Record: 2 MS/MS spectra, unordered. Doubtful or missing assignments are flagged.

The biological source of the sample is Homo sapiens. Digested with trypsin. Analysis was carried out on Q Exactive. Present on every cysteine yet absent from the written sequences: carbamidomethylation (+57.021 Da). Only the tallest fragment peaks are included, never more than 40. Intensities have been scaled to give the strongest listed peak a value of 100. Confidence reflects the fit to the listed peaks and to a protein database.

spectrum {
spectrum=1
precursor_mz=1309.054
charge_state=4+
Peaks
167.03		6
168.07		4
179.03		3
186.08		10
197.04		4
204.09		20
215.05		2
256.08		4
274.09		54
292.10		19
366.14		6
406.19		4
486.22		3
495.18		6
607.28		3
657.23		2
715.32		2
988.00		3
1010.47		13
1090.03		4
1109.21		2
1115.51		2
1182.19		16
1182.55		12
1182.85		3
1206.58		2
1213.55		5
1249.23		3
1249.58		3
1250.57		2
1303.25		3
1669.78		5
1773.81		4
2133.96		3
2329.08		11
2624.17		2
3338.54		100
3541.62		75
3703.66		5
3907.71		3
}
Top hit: no peptide assigned

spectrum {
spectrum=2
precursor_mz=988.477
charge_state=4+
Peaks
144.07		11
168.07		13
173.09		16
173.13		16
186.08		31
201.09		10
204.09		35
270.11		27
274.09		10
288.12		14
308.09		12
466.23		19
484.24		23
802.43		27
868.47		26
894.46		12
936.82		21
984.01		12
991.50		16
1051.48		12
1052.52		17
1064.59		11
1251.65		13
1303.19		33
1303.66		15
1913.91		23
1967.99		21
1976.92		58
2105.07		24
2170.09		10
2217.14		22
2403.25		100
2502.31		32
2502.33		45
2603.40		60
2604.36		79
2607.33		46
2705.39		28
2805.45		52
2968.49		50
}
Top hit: unknown